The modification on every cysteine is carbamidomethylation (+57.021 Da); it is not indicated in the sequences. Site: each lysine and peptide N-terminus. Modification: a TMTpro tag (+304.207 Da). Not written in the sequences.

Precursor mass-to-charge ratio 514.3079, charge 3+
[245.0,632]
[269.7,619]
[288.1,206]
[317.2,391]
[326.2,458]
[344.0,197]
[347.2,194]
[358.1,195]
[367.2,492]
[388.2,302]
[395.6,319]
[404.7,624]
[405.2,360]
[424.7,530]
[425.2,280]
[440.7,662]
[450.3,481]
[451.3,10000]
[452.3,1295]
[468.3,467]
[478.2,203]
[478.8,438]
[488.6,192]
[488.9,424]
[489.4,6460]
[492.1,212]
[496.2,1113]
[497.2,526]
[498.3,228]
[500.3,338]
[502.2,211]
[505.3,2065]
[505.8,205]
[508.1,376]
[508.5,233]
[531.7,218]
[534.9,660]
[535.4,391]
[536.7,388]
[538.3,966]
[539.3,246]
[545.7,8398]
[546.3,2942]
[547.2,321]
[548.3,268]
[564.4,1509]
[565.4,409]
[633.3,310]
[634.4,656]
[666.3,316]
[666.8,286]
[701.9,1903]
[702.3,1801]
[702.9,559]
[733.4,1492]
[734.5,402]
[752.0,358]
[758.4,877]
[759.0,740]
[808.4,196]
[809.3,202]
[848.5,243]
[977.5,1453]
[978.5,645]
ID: TDIVDELK
How sure: almost certain, 99%
Also possible: none
Formula: C56[13C]14H119N11[15N]4O22 | Precursor mass error: +0.9 ppm | Explained intensity: 57% | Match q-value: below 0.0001 | Protein match: Tyrosine--tRNA ligase (tyrS, A0A291Q4S8) | Protein positions: 2-9 | Taxon: Streptomyces formicae | Neutral mass: 1539.902 Da | Order not fixed by the main ion series: T1-I3
Fragment matches: y1 = 451.3; b7++ = 545.7; b6++ = 489.4; y2 = 564.4; b4 = 733.4; b6 = 977.5; y1 iso1 = 452.3; b3 = 634.4; b6 iso1 = 978.5; y4++ = 404.7; b5++ = 424.7; b4++ = 367.2; y2 iso1 = 565.4; b4 iso1 = 734.5; b5 = 848.5; y4 = 808.4

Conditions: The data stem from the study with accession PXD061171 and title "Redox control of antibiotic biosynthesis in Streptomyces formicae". Derived from Streptomyces formicae. Digestion: trypsin. Peptides were fragmented with CID and the spectra were recorded on Orbitrap Eclipse. MS2 resolution: low (0.5 m/z tolerance).